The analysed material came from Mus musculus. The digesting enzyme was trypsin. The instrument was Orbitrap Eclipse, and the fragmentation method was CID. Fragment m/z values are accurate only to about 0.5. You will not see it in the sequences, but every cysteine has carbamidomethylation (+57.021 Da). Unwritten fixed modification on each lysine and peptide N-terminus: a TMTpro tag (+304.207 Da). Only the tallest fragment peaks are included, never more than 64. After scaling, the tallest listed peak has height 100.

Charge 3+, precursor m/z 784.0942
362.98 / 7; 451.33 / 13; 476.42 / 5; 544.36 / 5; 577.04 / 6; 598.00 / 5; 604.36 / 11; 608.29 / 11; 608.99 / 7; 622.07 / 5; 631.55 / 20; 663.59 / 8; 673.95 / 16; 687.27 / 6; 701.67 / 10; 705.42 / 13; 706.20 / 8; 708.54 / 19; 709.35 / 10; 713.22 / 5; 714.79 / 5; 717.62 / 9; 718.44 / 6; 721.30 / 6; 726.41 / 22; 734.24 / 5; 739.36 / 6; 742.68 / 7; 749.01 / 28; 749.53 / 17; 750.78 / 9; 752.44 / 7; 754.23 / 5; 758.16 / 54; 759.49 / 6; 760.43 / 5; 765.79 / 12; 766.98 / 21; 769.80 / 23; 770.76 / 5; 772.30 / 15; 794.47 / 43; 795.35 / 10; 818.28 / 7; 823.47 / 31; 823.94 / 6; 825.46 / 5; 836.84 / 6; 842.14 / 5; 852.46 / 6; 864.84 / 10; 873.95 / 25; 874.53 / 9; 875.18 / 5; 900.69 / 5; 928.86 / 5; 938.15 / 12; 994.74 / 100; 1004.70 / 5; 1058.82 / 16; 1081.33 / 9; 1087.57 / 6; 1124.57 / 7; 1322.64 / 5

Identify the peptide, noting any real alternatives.
VQVYPPVGAMSVLTQLQES
Assignment confidence: 99%
Alternatives: none in contention

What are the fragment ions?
[(994.74, "b16++"), (758.16, "b12-H2O++"), (794.47, "b4+"), (823.47, "b13++"), (873.95, "b14++"), (766.98, "b12++"), (631.55, "b3+"), (708.54, "b11-H2O++"), (673.95, "b10++"), (1058.82, "b17++"), (705.42, "y6+"), (938.15, "b15++"), (608.29, "b9++"), (604.36, "y5+"), (795.35, "b4+ isotope"), (717.62, "b11++"), (1087.57, "b7+"), (1004.70, "y9+"), (476.42, "y4+")]

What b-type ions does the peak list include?
b3, b4, b7, b9, b10, b11, b12, b13, b14, b15, b16 and b17.

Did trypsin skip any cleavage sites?
There are none.

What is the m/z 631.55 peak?
m/z 631.55 = b3+; the first 3 residues (VQV), charge 1+.